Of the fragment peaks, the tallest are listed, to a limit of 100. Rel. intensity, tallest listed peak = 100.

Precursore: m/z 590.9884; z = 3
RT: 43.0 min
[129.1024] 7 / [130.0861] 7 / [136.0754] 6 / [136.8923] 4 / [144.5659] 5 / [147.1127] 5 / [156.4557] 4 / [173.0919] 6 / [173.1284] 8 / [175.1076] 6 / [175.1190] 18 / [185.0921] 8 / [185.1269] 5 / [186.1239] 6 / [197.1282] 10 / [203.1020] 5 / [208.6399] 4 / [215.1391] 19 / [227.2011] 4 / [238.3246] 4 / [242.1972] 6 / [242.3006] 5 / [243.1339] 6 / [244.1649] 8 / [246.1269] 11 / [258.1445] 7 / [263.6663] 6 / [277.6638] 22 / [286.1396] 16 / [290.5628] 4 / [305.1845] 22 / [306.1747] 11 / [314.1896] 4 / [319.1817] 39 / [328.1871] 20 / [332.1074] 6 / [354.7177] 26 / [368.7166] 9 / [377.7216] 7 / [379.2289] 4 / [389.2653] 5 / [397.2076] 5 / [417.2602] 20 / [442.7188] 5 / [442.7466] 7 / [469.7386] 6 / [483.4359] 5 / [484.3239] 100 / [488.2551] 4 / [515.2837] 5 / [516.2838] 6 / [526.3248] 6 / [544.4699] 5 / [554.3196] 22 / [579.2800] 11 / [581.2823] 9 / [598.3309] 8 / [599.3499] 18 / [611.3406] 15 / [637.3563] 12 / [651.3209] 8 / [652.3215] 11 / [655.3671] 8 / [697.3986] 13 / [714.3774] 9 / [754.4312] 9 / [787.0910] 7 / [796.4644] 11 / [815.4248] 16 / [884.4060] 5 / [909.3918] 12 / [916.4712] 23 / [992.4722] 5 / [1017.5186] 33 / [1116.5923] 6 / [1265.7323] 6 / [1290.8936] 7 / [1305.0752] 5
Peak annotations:
| m/z | ion |
|---|---|
| 175.12 | y(1) |
| 484.32 | y(4) |
| 599.35 | y(5) |
| 714.38 | y(6) |
| 815.42 | y(7) |
| 916.47 | y(8) |
| 1017.52 | y(9) |
| 1116.59 | y(10) |
| 417.26 | b(3) |
| 554.32 | b(4) |
| 277.66 | b(4)++ |
| 655.37 | b(5) |
| 328.19 | b(5)++ |
| 754.43 | b(6) |
| 377.72 | b(6)++ |
| 637.36 | b(5)-H2O |
| 319.18 | b(5)-H2O++ |
| 368.72 | b(6)-H2O++ |
| 242.20 | a(2) |
| 389.27 | a(3) |
| 526.32 | a(4) |
| 175.11 | internal-TT-CO |
| 185.09 | internal-TT-H2O |
| 197.13 | internal-PV |
| 203.10 | internal-TT |
| 332.11 | internal-TDD |
Best hit: RIFHTVTTTDDPVIR (prob. 99%)
Theoretical neutral mass: 1769.9424 Da
Matched intensity: 52%
Backbone bonds with an ion: 10 of 14
Source protein: Eukaryotic translation initiation factor 3 subunit D (EIF3D, A0A8P4KGR0)
Position in protein: 225-239
Taxon: Dicentrarchus labrax
Precursor neutral mass: 1769.943 Da
Residues whose order the peaks leave open: R1-F3, P12-I14

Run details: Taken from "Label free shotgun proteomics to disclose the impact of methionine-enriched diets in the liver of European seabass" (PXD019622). The specimen is from Dicentrarchus labrax. Sample details: material: liver; time: 85 days of feeding. Digest: trypsin. The mass spectrometer was Q Exactive.